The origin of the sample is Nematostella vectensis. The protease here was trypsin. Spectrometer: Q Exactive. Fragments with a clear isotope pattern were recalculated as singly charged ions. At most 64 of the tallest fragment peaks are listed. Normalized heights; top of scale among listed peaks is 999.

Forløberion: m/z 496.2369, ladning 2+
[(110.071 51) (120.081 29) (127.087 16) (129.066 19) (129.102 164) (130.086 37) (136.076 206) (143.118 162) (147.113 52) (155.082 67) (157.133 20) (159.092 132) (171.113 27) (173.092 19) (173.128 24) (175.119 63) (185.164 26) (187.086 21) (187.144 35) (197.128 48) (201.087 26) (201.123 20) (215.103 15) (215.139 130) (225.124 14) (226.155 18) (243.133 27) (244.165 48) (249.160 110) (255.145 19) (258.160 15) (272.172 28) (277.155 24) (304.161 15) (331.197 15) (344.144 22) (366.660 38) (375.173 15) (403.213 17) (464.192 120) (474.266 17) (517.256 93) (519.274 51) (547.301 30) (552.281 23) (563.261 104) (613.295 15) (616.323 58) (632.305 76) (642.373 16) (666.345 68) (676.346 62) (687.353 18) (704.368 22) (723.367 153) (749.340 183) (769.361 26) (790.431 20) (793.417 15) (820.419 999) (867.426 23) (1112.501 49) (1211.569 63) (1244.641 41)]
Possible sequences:
  EIWVC[Carbamidomethyl]ER, confident, 98%
Modifications: carbamidomethylation on C5; Formula: C43H66N12O13S; Theoretical neutral mass: 990.4593 Da; Backbone bonds with an ion: 5 of 6; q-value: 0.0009; Protein's organism: Nematostella vectensis
Peak identities: {"y1": 175.119, "y2": 304.161, "y3": 464.192, "y4": 563.261, "y5": 749.340, "y5++": 375.173, "b2": 243.133, "y5-NH3++": 366.660, "b2-H2O": 225.124, "a2": 215.139, "W immonium": 159.092}